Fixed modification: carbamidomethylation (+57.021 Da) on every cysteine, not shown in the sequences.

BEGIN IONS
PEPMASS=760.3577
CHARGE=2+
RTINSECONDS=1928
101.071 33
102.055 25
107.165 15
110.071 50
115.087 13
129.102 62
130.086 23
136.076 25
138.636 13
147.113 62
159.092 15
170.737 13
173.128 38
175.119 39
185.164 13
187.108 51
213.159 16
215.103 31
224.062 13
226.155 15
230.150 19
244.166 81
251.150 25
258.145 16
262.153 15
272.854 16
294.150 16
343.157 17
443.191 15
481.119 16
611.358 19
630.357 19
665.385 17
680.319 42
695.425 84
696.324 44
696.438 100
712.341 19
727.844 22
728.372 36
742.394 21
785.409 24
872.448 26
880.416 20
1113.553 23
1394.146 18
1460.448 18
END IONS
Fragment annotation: Imm-Q (101.071), y(1)-18 (129.102), y(1)-17 (130.086), y(1) (147.113), a(2) (187.108), b(2) (215.103), y(2)-18 (226.155), y(2) (244.166), b(3) (343.157), y(7) (785.409), y(8) (872.448), y(11)-64 (1113.553)
First choice: DVQTGM[+15.9949]SADNLQPK (prob. 90%)
Formula: C61H102N18O25S
Theoretical neutral mass: 1518.6984 Da
Cleavages seen: 6 of 13
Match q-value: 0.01
Protein match: Protein prune homolog 2 (PRUNE2, Q8WUY3)
Neutral mass: 1518.701 Da

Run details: Sample organism: Homo sapiens. The sample: strain: VCaP; material: prostate cancer cell line. Digestion protease: trypsin. MS/MS on Q Exactive Plus, fragmentation by HCD.